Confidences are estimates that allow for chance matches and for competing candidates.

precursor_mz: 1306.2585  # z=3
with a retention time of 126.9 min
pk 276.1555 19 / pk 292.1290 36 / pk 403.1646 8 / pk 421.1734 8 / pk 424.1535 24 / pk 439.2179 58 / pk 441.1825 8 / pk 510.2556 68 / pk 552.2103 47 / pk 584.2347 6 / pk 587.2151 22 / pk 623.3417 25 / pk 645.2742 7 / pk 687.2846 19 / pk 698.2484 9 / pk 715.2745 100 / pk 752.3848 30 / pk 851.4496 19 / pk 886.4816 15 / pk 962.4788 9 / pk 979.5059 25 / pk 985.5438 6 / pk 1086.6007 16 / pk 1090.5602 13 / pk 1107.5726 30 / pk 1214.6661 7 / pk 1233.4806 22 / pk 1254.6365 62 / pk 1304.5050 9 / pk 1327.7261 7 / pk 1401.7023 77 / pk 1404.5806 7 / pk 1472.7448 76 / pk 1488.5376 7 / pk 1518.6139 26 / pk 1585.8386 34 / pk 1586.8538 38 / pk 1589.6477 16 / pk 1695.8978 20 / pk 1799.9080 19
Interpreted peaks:
276.16 y2
292.13 YQ internal
421.17 EYQ internal
424.15 b3
439.22 y3
510.26 y4
552.21 b4
584.23 EYQY internal
587.22 PMNED internal
623.34 y5
687.28 a5
698.25 b5-NH3
715.27 b5
752.38 y6
851.45 y7
962.48 y8-NH3
979.51 y8
1107.57 y9
1254.64 y10
1401.70 y11
1472.74 y12
1585.84 y13
1586.85 y13 13C
1799.91 y15
Peptide matches:
1) MEYQYPMNEDWTTEEAVDVIAFFQQVELAYEK (confidence 99%)
Formula: C178H254N38O58S2
Mass error: +0.0 ppm
Explained intensity: 82%
Bonds covered: 16 of 31
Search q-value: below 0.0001
Species: Bacillus subtilis
Measured neutral mass: 3915.754 Da
Residues the ladder does not order: M1-Y3, P6-V17, D18-V19, E31-K32

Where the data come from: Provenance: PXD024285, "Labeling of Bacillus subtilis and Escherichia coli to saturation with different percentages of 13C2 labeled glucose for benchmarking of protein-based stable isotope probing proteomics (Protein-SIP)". The study's record names Escherichia coli and Bacillus subtilis subsp. subtilis 6051-HGW. Experimental condition: strain: ATCC 6051; material: cells; medium: Bacillus minimal medium with glucose; treatment: glucose-2-13C labeling; dose: 0% 13C2 glucose (natural abundance). Proteins were cut into peptides with trypsin. Fragmentation: HCD; instrument: Q Exactive Plus.